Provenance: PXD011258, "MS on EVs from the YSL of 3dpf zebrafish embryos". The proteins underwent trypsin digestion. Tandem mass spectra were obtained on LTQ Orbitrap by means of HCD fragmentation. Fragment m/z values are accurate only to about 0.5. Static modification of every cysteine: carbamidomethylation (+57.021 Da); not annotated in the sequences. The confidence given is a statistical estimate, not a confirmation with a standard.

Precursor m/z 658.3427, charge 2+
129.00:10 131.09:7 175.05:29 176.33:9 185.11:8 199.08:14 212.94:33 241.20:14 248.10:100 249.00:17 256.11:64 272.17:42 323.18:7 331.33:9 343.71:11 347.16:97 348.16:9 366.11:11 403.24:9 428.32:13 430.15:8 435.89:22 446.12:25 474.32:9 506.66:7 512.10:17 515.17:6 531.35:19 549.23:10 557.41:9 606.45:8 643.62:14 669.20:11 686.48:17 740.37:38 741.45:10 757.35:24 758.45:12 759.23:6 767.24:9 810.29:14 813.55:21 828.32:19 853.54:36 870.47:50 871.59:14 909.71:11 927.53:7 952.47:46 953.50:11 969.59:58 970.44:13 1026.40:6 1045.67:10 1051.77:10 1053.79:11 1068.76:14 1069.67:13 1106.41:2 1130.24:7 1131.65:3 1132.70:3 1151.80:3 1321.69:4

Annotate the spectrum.
175.05 (y1), 272.17 (y2), 428.32 (y3), 557.41 (y4), 686.48 (y5), 343.71 (y5++), 757.35 (y6), 870.47 (y7), 435.89 (y7++), 969.59 (y8), 1068.76 (y9), 248.10 (b2), 347.16 (b3), 446.12 (b4), 740.37 (y6-NH3), 1026.40 (b9-H2O), 531.35 (a5), 741.45 (y6-NH3 isotope), 758.45 (y6 isotope), 871.59 (y7 isotope), 970.44 (y8 isotope)

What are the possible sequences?
SCVVIAEERPR (0.99)

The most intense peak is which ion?
m/z 248.10 = b2; the first 2 residues (SC), charge 1+.

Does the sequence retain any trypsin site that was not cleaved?
No.

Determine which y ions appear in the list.
y1, y2, y3, y4, y5, y6, y7, y8 and y9.

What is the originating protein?
Disco-interacting protein 2 homolog B-A (dip2ba, Q6NVJ5), residues 1283 to 1293; number of other genes with the same peptide: 1.